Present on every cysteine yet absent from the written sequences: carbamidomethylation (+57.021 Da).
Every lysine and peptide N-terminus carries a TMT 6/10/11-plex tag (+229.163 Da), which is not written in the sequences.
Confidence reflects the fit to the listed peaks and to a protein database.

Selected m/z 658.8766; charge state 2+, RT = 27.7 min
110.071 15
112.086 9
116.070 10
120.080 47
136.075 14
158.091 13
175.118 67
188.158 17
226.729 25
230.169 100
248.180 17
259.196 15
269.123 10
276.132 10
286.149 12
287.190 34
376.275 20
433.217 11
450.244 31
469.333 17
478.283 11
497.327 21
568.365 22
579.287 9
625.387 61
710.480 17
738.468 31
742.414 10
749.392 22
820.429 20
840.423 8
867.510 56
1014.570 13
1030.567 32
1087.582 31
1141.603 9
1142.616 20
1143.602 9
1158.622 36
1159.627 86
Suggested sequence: GPLAGIEFQR
How sure: 99%
Calculated mass: 1315.7451 Da | Error: -4.9 ppm | Cleavages seen: 8 of 9 | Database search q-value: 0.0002 | Observed mass: 1315.739 Da
Explained peaks:
110.071 15 none
112.086 9 imm R-NH3
116.070 10 none
120.080 47 imm F
136.075 14 none
158.091 13 y1-NH3
175.118 67 y1
188.158 17 none
226.729 25 none
230.169 100 intact tag
248.180 17 none
259.196 15 a1
269.123 10 none
276.132 10 int FQ
286.149 12 y2-NH3
287.190 34 b1
376.275 20 none
433.217 11 y3-NH3
450.244 31 y3
469.333 17 a3
478.283 11 none
497.327 21 b3
568.365 22 b4
579.287 9 y4
625.387 61 b5
710.480 17 a6
738.468 31 b6
742.414 10 none
749.392 22 y6
820.429 20 y7
840.423 8 none
867.510 56 b7
1014.570 13 b8
1030.567 32 y9
1087.582 31 none
1141.603 9 none
1142.616 20 none
1143.602 9 none
1158.622 36 none
1159.627 86 none

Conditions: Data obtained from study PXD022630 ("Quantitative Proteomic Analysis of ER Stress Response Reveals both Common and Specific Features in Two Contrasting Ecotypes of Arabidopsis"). The sample material stems from Arabidopsis thaliana. Recorded for this sample: material: whole seedlings. Peptides were produced with trypsin as the protease. Precursors were fragmented using HCD; instrument: Q Exactive.